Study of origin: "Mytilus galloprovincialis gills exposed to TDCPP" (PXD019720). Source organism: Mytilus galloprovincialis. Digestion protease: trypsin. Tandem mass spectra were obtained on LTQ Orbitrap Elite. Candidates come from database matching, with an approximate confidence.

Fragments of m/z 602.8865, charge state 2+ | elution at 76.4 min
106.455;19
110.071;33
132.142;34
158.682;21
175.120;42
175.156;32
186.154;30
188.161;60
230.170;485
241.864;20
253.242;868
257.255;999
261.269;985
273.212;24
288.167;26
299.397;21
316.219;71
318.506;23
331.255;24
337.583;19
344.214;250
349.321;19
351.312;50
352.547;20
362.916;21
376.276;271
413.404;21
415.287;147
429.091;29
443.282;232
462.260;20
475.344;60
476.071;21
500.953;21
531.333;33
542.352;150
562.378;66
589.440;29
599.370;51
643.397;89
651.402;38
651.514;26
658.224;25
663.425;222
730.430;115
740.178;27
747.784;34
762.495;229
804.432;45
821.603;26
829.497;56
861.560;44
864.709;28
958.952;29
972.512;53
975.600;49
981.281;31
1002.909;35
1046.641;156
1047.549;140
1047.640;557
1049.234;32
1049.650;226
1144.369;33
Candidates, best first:
  [TMT6plex]-NVVTSVK[TMT6plex] (99%)
Calculated mass: 1203.7593 Da
Share of listed intensity explained: 32%
Bond coverage: 6 of 6
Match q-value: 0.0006
From protein: Cathepsin F (MGAL_10B018300, A0A8B6FYR5)
Location: 130-136
Measured neutral mass: 1203.758 Da
Ion assignments: 230.170 = cleaved tag, 376.276 = y1+, 344.214 = b1+, 443.282 = b2+, 762.495 = y5+, 663.425 = y4+, 542.352 = b3+, 415.287 = a2+, 730.430 = b5+, 643.397 = b4+, 316.219 = a1+, 562.378 = y3+, 475.344 = y2+, 829.497 = b6+, 861.560 = y6+